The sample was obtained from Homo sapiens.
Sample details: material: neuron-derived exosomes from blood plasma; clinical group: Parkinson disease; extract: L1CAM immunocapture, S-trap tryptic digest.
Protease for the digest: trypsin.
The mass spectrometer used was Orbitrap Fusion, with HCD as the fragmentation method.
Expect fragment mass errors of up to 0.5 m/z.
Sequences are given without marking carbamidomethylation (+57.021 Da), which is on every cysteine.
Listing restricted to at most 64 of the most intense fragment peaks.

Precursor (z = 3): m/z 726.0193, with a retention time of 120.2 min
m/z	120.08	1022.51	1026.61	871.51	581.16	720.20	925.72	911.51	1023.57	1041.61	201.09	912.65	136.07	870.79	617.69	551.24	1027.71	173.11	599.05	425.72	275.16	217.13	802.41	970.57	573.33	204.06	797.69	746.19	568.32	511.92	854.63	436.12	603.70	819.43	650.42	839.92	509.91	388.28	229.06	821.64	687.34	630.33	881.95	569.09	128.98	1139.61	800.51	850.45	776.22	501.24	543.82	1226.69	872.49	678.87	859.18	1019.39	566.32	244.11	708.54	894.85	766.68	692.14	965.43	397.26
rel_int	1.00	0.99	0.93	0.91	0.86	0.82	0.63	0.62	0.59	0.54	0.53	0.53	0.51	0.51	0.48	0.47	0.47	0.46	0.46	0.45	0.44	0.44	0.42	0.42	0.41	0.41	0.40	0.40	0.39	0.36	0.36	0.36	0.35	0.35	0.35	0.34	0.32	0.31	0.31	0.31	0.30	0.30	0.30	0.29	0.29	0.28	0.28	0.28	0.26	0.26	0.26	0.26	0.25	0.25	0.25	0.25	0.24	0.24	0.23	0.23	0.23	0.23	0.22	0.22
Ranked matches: {"(fo)-IFFHLNAVALGDGGHYTCR": "80%"}
Precursor neutral mass: 2175.036 Da
Ions assigned: 120.08 is imm. F | 136.07 is imm. Y | 425.72 is y7^2+ | 511.92 is y9^2+ | 568.32 is y10^2+ | 573.33 is b4 | 581.16 is y16^3+ or b16^3+ | 603.70 is y11^2+ | 630.33 is y17^3+ | 720.20 is precursor-18^3+ | 746.19 is y14^2+ | 800.51 is b6 | 802.41 is y15^2+ | 850.45 is y7 | 870.79 is y16^2+ or b16^2+ | 965.43 is y8 | 970.57 is b8 | 1022.51 is y9 | 1023.57 is y9 M+1 | 1041.61 is b9